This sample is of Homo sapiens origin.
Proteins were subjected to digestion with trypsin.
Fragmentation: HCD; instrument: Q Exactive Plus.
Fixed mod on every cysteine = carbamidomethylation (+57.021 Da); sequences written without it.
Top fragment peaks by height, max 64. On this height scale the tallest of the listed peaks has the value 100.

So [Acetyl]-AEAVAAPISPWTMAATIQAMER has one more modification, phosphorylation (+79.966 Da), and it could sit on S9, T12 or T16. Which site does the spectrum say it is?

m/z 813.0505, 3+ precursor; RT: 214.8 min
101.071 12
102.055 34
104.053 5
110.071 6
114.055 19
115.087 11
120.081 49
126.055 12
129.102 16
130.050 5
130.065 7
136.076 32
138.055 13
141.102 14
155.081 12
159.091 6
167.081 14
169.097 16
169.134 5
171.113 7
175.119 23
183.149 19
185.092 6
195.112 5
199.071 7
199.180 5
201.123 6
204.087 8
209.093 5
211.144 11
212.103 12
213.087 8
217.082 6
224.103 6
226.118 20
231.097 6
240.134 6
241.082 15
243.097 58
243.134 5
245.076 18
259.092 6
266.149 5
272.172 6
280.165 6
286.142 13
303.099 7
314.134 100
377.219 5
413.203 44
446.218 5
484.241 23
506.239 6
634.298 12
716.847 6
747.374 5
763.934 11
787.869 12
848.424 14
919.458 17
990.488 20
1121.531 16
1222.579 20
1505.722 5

The answer is S9, corresponding to [Acetyl]-AEAVAAPIS[Phospho]PWTMAATIQAMER. Judged by y11 at 1222.579 and y13 at 1505.722, the fit is to S9 and not to T12. The ion evidence from y8 at 919.458, y9 at 990.488 and y11 at 1222.579 matches a modified S9 and not a modification on T16.

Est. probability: 99%
Explained peaks:
- b3, 314.134
- b2, 243.097
- b4, 413.203
- imm. E, 102.055
- y1, 175.119
- b5, 484.241
- y11, 1222.579
- y9, 990.488
- int(PI-CO), 183.149
- b1, 114.055
- y8, 919.458
- y10, 1121.531
- int(AP), 169.097
- y7, 848.424
- int(AP-CO), 141.102
- a3, 286.142
- y14-H3PO4++, 787.869
- imm. Q, 101.071
- y5, 634.298
- int(PI), 211.144
- int(AV), 171.113
- imm. W, 159.091
- y4, 506.239
- int(AAP), 240.134
- y13, 1505.722
- y6, 747.374
- imm. M, 104.053